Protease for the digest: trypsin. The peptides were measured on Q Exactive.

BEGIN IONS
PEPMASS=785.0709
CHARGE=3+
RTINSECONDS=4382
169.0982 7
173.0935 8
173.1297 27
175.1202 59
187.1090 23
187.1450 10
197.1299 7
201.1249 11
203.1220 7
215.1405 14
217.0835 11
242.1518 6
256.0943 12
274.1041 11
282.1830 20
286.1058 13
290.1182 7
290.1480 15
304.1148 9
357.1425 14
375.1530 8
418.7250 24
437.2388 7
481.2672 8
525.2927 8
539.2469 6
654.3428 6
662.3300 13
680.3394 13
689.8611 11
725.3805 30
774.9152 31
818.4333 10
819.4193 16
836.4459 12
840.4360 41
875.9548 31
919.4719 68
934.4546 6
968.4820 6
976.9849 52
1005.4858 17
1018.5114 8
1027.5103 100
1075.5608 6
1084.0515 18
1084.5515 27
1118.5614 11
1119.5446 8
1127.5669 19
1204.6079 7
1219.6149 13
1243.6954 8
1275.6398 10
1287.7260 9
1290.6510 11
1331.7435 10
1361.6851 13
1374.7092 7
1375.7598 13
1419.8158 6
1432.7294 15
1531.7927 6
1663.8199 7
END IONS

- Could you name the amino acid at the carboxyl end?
  Arginine (R)

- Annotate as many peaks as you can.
  * 175.1202 = y1
* 290.1480 = y2
* 680.3394 = y5
* 836.4459 = y6
* 418.7250 = y6^2
* 654.3428 = y11^2
* 689.8611 = y12^2
* 725.3805 = y13^2
* 774.9152 = y14^2
* 840.4360 = y15^2
* 875.9548 = y16^2
* 919.4719 = y17^2
* 976.9849 = y18^2
* 1027.5103 = y19^2
* 1084.0515 = y20^2
* 1127.5669 = y21^2
* 187.1090 = b2
* 662.3300 = y5-H2O
* 818.4333 = y6-H2O
* 819.4193 = y6-NH3
* 1005.4858 = y8-NH3
* 1118.5614 = y9-NH3
* 1219.6149 = y10-NH3
* 1290.6510 = y11-NH3
* 1361.6851 = y12-NH3
* 1432.7294 = y13-NH3
* 1531.7927 = y14-NH3
* 1018.5114 = y19-H2O^2
* 169.0982 = b2-H2O
* 282.1830 = b3-H2O
* 173.0935 = int AT
* 173.1297 = int SI-CO
* 187.1450 = int IT-CO
* 197.1299 = int IT-H2O
* 201.1249 = int SI
* 215.1405 = int IT
* 217.0835 = int TD
* 242.1518 = int VAA
* 256.0943 = int DSA-H2O
* 274.1041 = int DSA
* 286.1058 = int TDS-H2O
* 290.1182 = int SAM
* 304.1148 = int TDS
* 375.1530 = int TDSA
* 1084.5515 = y20^2 13C

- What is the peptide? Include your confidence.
  - VSITDSAMVAAATLADRYINDR (0.99)

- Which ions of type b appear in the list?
  b2.

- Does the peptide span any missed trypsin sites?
  1, namely after R17.

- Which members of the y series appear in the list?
  y1, y2, y5, y6, y11, y12, y13, y14, y15, y16, y17, y18, y19, y20 and y21.

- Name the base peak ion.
  For m/z 1027.5103, the assignment is y19^2: the last 19 residues (TDSAMVAAATLADRYINDR), charge 2+.